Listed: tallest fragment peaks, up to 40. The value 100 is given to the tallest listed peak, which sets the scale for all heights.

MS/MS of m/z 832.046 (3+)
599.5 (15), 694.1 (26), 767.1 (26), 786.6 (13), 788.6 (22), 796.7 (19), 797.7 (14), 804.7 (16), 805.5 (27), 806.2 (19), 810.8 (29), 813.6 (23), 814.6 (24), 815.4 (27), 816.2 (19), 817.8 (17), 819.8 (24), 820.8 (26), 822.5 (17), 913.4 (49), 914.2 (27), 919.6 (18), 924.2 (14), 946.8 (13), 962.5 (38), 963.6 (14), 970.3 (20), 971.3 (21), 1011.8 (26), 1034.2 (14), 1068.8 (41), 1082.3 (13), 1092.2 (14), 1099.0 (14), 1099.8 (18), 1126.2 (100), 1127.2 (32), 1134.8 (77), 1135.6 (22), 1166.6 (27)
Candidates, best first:
  SSMKQDEIYVM[Oxidation]GFFDNLNDPK: 0.80
  SSM[Oxidation]KQDEIYVMGFFDNLNDPK: 0.05
Observed mass: 2493.116 Da
Identified fragments (best match):
- 1126.2: b19²⁺
- 1068.8: b18²⁺
- 962.5: y8
- 815.4: y7
- 1166.6: y10
- 1011.8: b17²⁺
- 767.1: b13²⁺
- 788.6: y13²⁺
- 806.2: b7
- 816.2: y7+i
- 919.6: b8
- 963.6: y8+i
- 1082.3: b9

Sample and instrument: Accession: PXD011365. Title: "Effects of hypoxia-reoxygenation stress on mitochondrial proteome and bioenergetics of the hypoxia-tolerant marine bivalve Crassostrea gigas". Sample species: Magallana gigas. Protease: trypsin. Low-resolution MS/MS; allow 0.5 m/z on fragment masses.